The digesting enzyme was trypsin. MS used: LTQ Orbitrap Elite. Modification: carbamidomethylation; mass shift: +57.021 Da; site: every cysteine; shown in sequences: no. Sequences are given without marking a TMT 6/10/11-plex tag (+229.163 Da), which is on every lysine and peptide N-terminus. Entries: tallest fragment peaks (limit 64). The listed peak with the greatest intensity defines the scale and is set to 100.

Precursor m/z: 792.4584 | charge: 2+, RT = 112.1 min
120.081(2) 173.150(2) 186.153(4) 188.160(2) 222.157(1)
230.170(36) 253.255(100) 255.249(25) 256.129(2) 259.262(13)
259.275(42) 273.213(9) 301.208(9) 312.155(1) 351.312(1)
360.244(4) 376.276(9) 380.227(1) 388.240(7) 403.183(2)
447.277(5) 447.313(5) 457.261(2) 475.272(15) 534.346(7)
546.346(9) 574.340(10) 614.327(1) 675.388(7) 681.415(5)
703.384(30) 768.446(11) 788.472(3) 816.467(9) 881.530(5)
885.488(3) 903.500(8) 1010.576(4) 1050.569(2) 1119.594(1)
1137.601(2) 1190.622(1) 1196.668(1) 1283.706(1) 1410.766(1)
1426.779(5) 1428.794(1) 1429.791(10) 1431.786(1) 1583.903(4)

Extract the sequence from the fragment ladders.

The 2+ precursor ion, m/z 792.4584, has neutral mass 1582.902 Da.

y-ion series, C-terminus onward, starting at 19.018 (water plus a proton):
y1 376.276: +357.258 = K(+229.16)
y2 447.313: +71.037 = A
y3 534.346: +87.033 = S
y4 681.415: +147.069 = F
y5 768.446: +87.031 = S
y6 881.530: +113.084 = L/I
y7 1010.576: +129.046 = E
y? 1196.668: +186.092 = a gap, perhaps W, or S + V
y? 1283.706: +87.038 = S
From the last y ion to the whole peptide (MH+): 300.20 = A with the terminal +229.16

b series from the N-terminal end, starting value H+ (1.007):
b1 301.208: +300.201 = A with the terminal +229.16
b2 388.240: +87.032 = S
b3 475.272: +87.032 = S
b4 574.340: +99.068 = V
b5 703.384: +129.044 = E
b6 816.467: +113.083 = L/I
b7 903.500: +87.033 = S
b8 1050.569: +147.069 = F
b9 1137.601: +87.032 = S
Last b ion to whole peptide (MH+, less water): 428.30 = a gap, perhaps A + K(+229.16)

Result: ASSVEISFSAK, 1582.897 Da (calculated). The masses do not tell L from I, so that choice is not read from the ladders.

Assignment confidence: near certain
Assignments:
y1 376.276
y2 447.313
y3 534.346
y4 681.415
y5 768.446
y6 881.530
y7 1010.576
y9 1196.668
y10 1283.706
b1 301.208
b2 388.240
b3 475.272
b4 574.340
b5 703.384
b6 816.467
b7 903.500
b8 1050.569
b9 1137.601
b3-H2O 457.261
b7-H2O 885.488
b9-H2O 1119.594
b10-H2O 1190.622
a1 273.213
a2 360.244
a3 447.277
a4 546.346
a5 675.388
a6 788.472
parent 1583.903
int(SSVE) 403.183
imm(F) 120.081
cleaved tag 230.170